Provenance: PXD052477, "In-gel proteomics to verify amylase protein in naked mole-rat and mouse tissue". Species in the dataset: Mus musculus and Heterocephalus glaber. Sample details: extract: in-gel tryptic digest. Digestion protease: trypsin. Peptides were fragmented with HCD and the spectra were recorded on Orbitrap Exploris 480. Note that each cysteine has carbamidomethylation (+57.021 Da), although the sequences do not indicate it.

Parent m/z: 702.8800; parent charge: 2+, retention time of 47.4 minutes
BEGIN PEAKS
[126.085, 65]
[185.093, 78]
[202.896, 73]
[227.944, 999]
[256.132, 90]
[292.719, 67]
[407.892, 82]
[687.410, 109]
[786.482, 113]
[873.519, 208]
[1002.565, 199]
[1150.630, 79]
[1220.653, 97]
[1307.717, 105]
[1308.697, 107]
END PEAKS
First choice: PSAFESVVQSVVR [almost certain, 99%]
PTMs: none
Chemical formula: C62H101N17O20
Mass error: +3.2 ppm
Bond coverage: 7 of 12
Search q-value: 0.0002
Order not shown by the fragments: V8-R13
Labelled peaks:
687.410 y6
786.482 y7
873.519 y8
1002.565 y9
1220.653 y11
1307.717 y12
185.093 b2
256.132 b3